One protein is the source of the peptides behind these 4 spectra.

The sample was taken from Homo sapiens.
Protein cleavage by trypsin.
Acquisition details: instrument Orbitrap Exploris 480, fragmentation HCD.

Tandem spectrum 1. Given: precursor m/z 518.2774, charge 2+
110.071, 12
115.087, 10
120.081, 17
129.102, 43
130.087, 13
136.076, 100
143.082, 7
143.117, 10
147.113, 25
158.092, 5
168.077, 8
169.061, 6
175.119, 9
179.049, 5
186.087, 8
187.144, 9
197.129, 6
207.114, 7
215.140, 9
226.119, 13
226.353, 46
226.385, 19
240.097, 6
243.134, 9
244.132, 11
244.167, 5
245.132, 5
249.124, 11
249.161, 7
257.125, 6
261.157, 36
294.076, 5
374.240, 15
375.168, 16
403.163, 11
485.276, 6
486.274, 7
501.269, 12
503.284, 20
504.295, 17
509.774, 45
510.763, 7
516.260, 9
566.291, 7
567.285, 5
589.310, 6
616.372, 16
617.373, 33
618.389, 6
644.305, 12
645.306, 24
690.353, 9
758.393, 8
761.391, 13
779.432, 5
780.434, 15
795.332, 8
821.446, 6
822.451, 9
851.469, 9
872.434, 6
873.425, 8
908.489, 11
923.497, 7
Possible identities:
1. QGAYLEINK | 0.99
Labelled peaks: y1 (147.113), y2 (261.157), y3 (374.240), y4 (503.284), y5 (616.372), y6 (779.432), b2 (186.087), b3 (257.125), y1-H2O (129.102), y1-NH3 (130.087), y2-NH3 (244.132), y4-H2O (485.276), b2-H2O (168.077), b2-NH3 (169.061), b3-NH3 (240.097), b4-NH3 (403.163), b6-H2O (644.305), a2 (158.092), internal LE-CO (215.140), internal LE (243.134), imm. Y (136.076)

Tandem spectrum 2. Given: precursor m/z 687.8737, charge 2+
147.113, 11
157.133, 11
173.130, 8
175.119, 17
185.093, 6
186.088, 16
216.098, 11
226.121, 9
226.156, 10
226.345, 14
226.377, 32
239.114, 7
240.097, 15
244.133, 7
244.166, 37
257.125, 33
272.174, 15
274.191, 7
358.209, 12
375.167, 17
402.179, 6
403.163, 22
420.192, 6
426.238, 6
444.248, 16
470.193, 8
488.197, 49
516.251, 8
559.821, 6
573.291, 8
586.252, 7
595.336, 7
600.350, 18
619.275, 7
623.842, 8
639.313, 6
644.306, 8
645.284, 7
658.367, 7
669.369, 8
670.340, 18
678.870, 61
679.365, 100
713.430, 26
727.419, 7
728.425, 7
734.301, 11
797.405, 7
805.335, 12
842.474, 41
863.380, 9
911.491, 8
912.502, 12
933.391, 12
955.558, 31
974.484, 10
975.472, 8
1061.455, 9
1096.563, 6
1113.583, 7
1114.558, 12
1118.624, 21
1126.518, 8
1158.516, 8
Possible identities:
1. QGAYLEINKNPK | 0.99
Labelled peaks: y1 (147.113), y2 (244.166), y3 (358.209), y5 (600.350), y6 (713.430), y7 (842.474), y8 (955.558), y9 (1118.624), y9++ (559.821), y10++ (595.336), y11++ (623.842), b2 (186.088), b3 (257.125), b4 (420.192), y2-H2O (226.156), b3-H2O (239.114), b3-NH3 (240.097), b4-H2O (402.179), b4-NH3 (403.163), b5-NH3 (516.251), b6-H2O (644.306), b6-NH3 (645.284), b10-H2O (1113.583), b10-NH3 (1114.558), precursor-H2O++ (678.870), precursor-NH3++ (679.365)

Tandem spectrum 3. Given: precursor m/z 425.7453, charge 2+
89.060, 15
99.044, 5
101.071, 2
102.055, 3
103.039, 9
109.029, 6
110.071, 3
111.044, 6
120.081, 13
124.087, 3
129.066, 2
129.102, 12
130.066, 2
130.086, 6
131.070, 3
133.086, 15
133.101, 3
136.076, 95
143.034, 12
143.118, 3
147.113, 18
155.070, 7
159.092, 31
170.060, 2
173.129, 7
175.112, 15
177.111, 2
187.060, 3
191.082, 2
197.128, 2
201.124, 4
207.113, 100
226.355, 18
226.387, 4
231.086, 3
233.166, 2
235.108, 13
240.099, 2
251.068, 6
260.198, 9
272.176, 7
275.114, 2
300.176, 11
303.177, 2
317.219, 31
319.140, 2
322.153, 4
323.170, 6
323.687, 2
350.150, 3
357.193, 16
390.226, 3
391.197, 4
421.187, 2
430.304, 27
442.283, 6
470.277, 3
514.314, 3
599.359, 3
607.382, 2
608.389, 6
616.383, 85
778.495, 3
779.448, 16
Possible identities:
1. AYWLGLK | 0.99
Labelled peaks: y1 (147.113), y2 (260.198), y3 (317.219), y4 (430.304), y5 (616.383), y6 (779.448), y6++ (390.226), b2 (235.108), b3 (421.187), y1-H2O (129.102), y1-NH3 (130.086), y5-NH3 (599.359), a2 (207.113), internal YW-CO (322.153), internal YW (350.150), internal WLG (357.193), internal WLGL (470.277), imm. Y (136.076), imm. W (159.092)

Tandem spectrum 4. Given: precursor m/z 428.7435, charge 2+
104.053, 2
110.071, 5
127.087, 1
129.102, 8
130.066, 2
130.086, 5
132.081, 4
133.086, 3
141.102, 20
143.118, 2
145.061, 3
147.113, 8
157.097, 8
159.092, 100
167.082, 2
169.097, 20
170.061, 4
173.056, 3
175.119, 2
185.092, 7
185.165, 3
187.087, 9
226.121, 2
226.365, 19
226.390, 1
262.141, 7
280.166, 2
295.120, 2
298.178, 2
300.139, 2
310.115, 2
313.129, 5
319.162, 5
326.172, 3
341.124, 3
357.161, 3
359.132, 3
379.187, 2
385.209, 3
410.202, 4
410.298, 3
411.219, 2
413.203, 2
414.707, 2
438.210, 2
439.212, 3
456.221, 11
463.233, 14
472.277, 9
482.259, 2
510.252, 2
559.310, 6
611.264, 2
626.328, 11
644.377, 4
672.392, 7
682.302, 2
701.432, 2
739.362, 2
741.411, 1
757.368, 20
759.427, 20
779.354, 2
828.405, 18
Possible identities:
1. PSLSPIDK | 0.99
Labelled peaks: y1 (147.113), y2 (262.141), y4 (472.277), y5 (559.310), y6 (672.392), y7 (759.427), b2 (185.092), b3 (298.178), b4 (385.209), b5 (482.259), y1-H2O (129.102), y1-NH3 (130.086), y7-H2O (741.411), b2-H2O (167.082), b3-H2O (280.166), a2 (157.097), internal PID (326.172), internal SPID (413.203)

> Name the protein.
Unconventional myosin-Ib (MYO1B, O43795).

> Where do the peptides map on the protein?
AYWLGLK (846-852), PSLSPIDK (890-897), QGAYLEINK (964-972), QGAYLEINKNPK (964-975).

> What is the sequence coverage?
2% of the protein: 27 of 1136 residues.